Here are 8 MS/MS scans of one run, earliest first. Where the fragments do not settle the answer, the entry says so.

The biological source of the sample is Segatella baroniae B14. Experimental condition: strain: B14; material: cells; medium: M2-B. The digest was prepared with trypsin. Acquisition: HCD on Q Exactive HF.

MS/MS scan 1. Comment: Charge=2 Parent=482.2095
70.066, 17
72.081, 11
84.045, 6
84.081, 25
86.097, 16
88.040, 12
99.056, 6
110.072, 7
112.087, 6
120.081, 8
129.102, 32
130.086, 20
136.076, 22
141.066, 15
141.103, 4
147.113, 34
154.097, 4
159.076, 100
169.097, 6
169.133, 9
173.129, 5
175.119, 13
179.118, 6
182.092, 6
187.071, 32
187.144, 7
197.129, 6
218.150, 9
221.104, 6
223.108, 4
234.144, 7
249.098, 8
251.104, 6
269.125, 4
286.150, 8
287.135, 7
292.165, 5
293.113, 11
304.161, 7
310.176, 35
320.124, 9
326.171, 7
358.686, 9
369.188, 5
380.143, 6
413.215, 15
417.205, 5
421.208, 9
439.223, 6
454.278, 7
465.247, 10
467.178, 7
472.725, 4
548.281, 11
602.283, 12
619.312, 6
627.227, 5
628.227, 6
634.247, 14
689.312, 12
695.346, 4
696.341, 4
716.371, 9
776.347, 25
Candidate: DASSYEYK selected as M+1, almost certain
Modified residues: none
Calculated monoisotopic mass: 961.4029 Da
Matched intensity: 56%
Backbone bonds with an ion: 6 of 7
Fragment ions: 84.045 imm(E-H2O), 84.081 imm(K-NH3), 88.040 a(1), 129.102 y(1)-H2O, 130.086 y(1)-NH3, 136.076 imm(Y), 147.113 y(1), 159.076 a(2), 187.071 b(2), 223.108 SY-CO internal, 251.104 SY internal, 292.165 y(2)-H2O, 293.113 YE internal, 310.176 y(2), 380.143 SYE internal, 421.208 y(3)-H2O, 439.223 y(3), 467.178 SSYE internal, 602.283 y(4), 689.312 y(5), 776.347 y(6)

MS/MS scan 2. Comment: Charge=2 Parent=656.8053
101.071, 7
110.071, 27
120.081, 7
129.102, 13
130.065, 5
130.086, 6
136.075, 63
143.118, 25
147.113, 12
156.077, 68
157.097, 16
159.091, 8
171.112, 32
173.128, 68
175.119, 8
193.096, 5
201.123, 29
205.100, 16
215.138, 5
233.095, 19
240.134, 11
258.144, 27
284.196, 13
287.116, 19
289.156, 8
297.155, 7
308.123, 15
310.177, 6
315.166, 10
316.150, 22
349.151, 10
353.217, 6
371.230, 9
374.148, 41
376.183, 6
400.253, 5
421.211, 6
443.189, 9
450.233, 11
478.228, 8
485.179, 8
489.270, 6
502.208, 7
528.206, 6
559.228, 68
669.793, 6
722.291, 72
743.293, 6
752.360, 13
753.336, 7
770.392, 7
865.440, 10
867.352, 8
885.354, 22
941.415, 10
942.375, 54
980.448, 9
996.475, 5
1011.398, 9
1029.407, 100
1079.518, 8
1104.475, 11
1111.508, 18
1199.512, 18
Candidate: LGISGYYGQSMH, almost certain
Modified residues: none
Calculated monoisotopic mass: 1311.5918 Da
Matched intensity: 72%
Backbone bonds with an ion: 11 of 11
Fragment ions: 101.071 imm(Q), 110.071 imm(H), 136.075 imm(Y), 143.118 a(2), 156.077 y(1), 171.112 b(2), 173.128 IS-CO internal, 201.123 IS internal, 240.134 GIS-H2O internal, 258.144 GIS internal, 284.196 b(3), 287.116 y(2), 308.123 SGY internal, 315.166 GISG internal, 349.151 YGQ internal, 353.217 b(4)-H2O, 371.230 b(4), 374.148 y(3), 485.179 y(4)-NH3, 502.208 y(4), 559.228 y(5), 722.291 y(6), 867.352 y(7)-H2O, 885.354 y(7), 942.375 y(8), 1011.398 y(9)-H2O, 1029.407 y(9), 1199.512 y(11)

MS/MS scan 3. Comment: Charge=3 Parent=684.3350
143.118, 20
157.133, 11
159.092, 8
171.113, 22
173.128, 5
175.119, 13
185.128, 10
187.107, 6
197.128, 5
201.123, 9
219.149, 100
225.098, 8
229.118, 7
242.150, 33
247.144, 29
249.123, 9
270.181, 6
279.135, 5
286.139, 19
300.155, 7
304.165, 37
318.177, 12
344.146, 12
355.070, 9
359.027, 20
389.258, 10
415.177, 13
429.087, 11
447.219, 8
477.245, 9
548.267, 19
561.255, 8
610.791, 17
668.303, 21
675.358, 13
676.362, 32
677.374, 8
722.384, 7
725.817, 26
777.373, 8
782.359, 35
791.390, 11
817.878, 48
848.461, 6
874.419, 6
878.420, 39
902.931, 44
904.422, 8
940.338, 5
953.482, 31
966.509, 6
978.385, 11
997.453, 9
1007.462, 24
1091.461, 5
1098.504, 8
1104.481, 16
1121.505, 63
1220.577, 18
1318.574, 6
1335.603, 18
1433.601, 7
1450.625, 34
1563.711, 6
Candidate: FVGLALDDVNESDKTEE(+14.02)R, highly likely
Modified residues: methylation on E17
Calculated monoisotopic mass: 2049.9855 Da
Matched intensity: 76%
Backbone bonds with an ion: 16 of 17
Fragment ions: 143.118 GL-CO internal, 157.133 LA-CO internal, 171.113 GL internal, 175.119 y(1), 185.128 LA internal, 201.123 LD-CO internal, 219.149 a(2), 229.118 LD internal, 242.150 GLA internal, 247.144 b(2), 270.181 VGL internal, 300.155 ALD internal, 304.165 b(3), 318.177 y(2), 344.146 LDD internal, 447.219 y(3), 548.267 y(4), 561.255 y(9)^2, 610.791 y(10)^2, 668.303 y(11)^2, 676.362 y(5), 725.817 y(12)^2, 782.359 y(13)^2, 791.390 y(6), 817.878 y(14)^2, 874.419 y(15)^2, 878.420 y(7), 902.931 y(16)^2, 1007.462 y(8), 1104.481 y(9)-NH3, 1121.505 y(9), 1220.577 y(10), 1318.574 y(11)-NH3, 1335.603 y(11), 1433.601 y(12)-NH3, 1450.625 y(12), 1563.711 y(13)

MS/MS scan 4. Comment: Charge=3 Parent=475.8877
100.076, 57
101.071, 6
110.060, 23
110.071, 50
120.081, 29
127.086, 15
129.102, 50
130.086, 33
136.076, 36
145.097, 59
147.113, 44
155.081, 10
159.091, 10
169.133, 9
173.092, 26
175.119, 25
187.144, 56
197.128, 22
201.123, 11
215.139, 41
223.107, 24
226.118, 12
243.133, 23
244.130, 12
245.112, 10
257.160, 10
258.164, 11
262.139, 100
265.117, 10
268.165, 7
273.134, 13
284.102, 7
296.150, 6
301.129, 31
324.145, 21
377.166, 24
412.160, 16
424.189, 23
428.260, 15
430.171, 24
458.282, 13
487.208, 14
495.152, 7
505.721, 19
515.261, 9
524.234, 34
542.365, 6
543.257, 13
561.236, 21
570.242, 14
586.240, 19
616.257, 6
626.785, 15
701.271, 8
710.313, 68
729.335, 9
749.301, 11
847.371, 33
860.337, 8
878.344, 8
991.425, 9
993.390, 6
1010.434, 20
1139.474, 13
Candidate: ATLEYHWFDDK selected as M+1, almost certain
Modified residues: none
Calculated monoisotopic mass: 1423.6408 Da
Matched intensity: 76%
Backbone bonds with an ion: 9 of 10
Fragment ions: 110.071 imm(H), 120.081 imm(F), 129.102 y(1)-H2O, 130.086 y(1)-NH3, 136.076 imm(Y), 145.097 a(2), 147.113 y(1), 155.081 b(2)-H2O, 159.091 imm(W), 173.092 b(2), 187.144 TL-CO internal, 197.128 TL-H2O internal, 215.139 TL internal, 243.133 LE internal, 244.130 y(2)-H2O, 245.112 y(2)-NH3, 262.139 y(2), 268.165 b(3)-H2O, 273.134 YH-CO internal, 296.150 HW-CO internal, 301.129 YH internal, 324.145 HW internal, 377.166 y(3), 412.160 EYH-H2O internal, 424.189 y(6)^2, 430.171 EYH internal, 487.208 YHW internal, 505.721 y(7)^2, 524.234 y(4), 543.257 LEYH internal, 561.236 y(8)-H2O^2, 570.242 y(8)^2, 586.240 HWFD internal, 626.785 y(9)^2, 710.313 y(5), 847.371 y(6), 1010.434 y(7), 1139.474 y(8)

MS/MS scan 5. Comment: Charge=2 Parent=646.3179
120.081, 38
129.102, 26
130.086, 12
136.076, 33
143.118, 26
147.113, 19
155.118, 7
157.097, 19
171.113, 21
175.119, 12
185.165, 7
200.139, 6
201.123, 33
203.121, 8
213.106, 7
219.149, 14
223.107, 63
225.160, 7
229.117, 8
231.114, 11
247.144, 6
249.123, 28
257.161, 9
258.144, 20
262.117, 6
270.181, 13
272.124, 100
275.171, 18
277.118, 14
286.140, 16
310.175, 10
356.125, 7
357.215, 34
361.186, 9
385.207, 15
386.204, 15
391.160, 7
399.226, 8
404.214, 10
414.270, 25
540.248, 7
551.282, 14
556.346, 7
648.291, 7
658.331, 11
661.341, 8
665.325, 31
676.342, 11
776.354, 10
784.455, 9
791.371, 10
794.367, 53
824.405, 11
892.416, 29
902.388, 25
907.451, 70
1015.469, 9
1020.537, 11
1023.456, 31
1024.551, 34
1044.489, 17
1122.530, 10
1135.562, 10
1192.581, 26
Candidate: VFGYYTWQAR selected as M+1, more likely than not
Fragment ions: 120.081 imm(F), 136.076 imm(Y), 175.119 y(1), 219.149 a(2), 247.144 b(2), 661.341 y(5), 824.405 y(6), 1044.489 y(8)

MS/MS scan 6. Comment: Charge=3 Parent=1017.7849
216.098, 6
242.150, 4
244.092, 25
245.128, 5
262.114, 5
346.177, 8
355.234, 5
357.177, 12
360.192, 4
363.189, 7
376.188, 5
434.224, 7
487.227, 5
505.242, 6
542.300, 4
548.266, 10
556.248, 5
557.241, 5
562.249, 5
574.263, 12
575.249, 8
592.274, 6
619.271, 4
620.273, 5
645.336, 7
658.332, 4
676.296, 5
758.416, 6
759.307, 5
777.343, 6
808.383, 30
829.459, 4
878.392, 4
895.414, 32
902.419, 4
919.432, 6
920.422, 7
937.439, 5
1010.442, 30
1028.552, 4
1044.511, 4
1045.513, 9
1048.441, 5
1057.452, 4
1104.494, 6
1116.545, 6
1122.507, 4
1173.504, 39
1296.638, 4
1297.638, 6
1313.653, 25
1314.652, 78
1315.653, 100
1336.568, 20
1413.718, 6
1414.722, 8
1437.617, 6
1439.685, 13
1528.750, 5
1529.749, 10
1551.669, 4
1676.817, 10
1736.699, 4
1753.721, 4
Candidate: AAFNTSPFTPVYSDNTYYDSPYNATDK selected as M+2, almost certain
Modified residues: none
Calculated monoisotopic mass: 3048.3301 Da
Matched intensity: 41%
Backbone bonds with an ion: 14 of 26
Fragment ions: 346.177 PFT internal, 360.192 PVY internal, 363.189 y(3), 434.224 y(4), 487.227 b(5)-H2O, 505.242 b(5), 542.300 PFTPV internal, 548.266 y(5), 562.249 PVYSD internal, 574.263 b(6)-H2O, 575.249 b(6)-NH3, 592.274 b(6), 676.296 PVYSDN internal, 808.383 y(7), 878.392 y(8)-NH3, 895.414 y(8), 919.432 b(9)-H2O, 920.422 b(9)-NH3, 937.439 b(9), 1010.442 y(9), 1048.441 y(18)-NH3^2, 1116.545 b(11)-NH3, 1173.504 y(10), 1336.568 y(11), 1437.617 y(12), 1551.669 y(13), 1736.699 y(15)-NH3, 1753.721 y(15)

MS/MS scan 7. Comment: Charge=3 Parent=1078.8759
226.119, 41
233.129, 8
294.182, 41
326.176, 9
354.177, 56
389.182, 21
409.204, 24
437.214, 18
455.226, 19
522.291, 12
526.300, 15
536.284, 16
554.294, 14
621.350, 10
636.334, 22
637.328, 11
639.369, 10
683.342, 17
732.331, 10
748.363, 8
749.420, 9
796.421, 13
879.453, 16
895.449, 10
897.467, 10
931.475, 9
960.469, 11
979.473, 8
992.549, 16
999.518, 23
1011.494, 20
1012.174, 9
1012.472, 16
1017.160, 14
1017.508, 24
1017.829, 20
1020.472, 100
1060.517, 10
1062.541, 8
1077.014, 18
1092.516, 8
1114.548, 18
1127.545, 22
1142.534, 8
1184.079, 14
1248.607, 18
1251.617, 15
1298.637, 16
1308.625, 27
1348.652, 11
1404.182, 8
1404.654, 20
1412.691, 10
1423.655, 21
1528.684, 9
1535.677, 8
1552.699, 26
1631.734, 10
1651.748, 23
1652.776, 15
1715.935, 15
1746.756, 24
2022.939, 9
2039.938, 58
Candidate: IAPQQTVELTLPYQVEDGHDSYLNIDFK selected as M+1, almost certain
Modified residues: none
Calculated monoisotopic mass: 3232.5928 Da
Matched intensity: 62%
Backbone bonds with an ion: 20 of 27
Fragment ions: 226.119 PQ internal, 294.182 y(2), 354.177 PQQ internal, 389.182 PYQ internal, 409.204 y(3), 455.226 PQQT internal, 522.291 y(4), 554.294 PQQTV internal, 636.334 y(5), 749.420 y(6), 895.449 y(7)-NH3, 999.518 y(8), 1017.160 y(26)^3, 1020.472 y(17)^2, 1077.014 y(18)^2, 1114.548 y(9), 1127.545 y(19)^2, 1184.079 y(20)^2, 1248.607 y(21)^2, 1251.617 y(10), 1308.625 y(11), 1348.652 y(23)^2, 1404.182 b(25)-H2O^2, 1412.691 y(24)^2, 1423.655 y(12), 1535.677 y(13)-NH3, 1552.699 y(13), 1651.748 y(14), 2022.939 y(17)-NH3, 2039.938 y(17)

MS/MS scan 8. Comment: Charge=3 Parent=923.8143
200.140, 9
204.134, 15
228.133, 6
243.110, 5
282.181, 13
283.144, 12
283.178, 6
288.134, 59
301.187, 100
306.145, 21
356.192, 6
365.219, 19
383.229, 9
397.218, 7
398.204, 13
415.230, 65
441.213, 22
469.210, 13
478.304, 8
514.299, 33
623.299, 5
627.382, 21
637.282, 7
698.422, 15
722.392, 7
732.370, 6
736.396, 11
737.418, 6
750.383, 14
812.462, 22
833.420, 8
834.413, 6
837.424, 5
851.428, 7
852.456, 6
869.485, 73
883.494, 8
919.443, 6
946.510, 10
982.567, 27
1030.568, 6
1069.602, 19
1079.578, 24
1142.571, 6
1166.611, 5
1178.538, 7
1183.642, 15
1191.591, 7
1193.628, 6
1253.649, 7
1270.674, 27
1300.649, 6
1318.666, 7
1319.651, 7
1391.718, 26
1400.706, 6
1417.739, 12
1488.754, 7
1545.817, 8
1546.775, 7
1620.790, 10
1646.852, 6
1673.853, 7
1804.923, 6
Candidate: ASFYPALTISATGAFSNSLGNAIVNPGK selected as M+1, almost certain
Modified residues: none
Calculated monoisotopic mass: 2767.4181 Da
Matched intensity: 74%
Backbone bonds with an ion: 19 of 27
Fragment ions: 204.134 y(2), 243.110 GNA internal, 282.181 PAL internal, 283.178 y(3)-H2O, 288.134 b(3)-H2O, 301.187 y(3), 306.145 b(3), 356.192 LGNA internal, 383.229 PALT internal, 397.218 y(4)-H2O, 398.204 y(4)-NH3, 415.230 y(4), 441.213 a(4), 469.210 b(4), 514.299 y(5), 627.382 y(6), 698.422 y(7), 722.392 a(7), 732.370 b(7)-H2O, 750.383 b(7), 812.462 y(8), 833.420 b(8)-H2O, 851.428 b(8), 852.456 y(9)-NH3, 869.485 y(9), 946.510 b(9)-H2O, 982.567 y(10), 1069.602 y(11), 1166.611 y(12)-NH3, 1183.642 y(12), 1253.649 y(13)-NH3, 1270.674 y(13), 1400.706 y(14)-NH3, 1417.739 y(14), 1646.852 y(17), 1804.923 y(19)